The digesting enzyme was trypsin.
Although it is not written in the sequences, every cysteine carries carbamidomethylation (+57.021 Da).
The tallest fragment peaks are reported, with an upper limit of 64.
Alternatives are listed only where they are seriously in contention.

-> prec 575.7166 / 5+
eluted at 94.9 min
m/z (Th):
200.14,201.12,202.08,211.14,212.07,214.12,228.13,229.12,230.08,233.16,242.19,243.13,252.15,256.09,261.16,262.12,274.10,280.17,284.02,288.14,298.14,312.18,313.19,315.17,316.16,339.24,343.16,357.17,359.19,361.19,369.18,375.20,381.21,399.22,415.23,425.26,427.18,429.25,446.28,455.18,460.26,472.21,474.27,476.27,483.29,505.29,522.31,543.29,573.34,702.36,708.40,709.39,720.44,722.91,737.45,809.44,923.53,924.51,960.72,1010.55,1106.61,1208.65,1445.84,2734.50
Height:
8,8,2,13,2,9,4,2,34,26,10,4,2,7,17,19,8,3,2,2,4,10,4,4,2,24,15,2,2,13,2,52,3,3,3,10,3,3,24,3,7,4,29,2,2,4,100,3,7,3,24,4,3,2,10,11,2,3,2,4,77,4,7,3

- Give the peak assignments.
  312.18 y2 +HR, 425.26 y3 +I, 522.31 y4 +P, 708.40 y5 +W, 809.44 y6 +T, 1106.61 y9 +PSL, 261.16 b2 +IF, 375.20 b3 +N, 474.27 b4 +V, 573.34 b5 +V, 924.51 b17-H2O++, 233.16 a2, 446.28 a4, 200.14 int. NL-CO, 201.12 int. SI, 202.08 int. DN-CO, 211.14 int. PL, 214.12 int. NV, 228.13 int. NL, 229.12 int. ID, 230.08 int. DN, 242.19 int. LK, 243.13 int. LE, 256.09 int. GES-H2O, 262.12 int. FN, 274.10 int. GES, 288.14 int. TW, 313.19 int. NVV, 339.24 int. PLK, 343.16 int. IDN, 357.17 int. NLE, 361.19 int. FNV, 399.22 int. PSLT, 460.26 int. FNVV, 472.21 int. DNLE, 709.39 y5 isotope

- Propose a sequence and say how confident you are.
  IFNVVGESIDNLEPLKPSLTWPIHR
Confidence: 0.99

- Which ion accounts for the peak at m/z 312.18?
  At m/z 312.18: y2, corresponding to the last 2 residues (HR), charge 1+.

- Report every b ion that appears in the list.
  b2, b3, b4 and b5.

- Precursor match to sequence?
  The m/z calculates to 575.7161, so the error is +0.9 ppm.

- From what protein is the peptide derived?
  ATP synthase subunit beta (atpD, P55988, Helicobacter pylori), residues 93 to 117.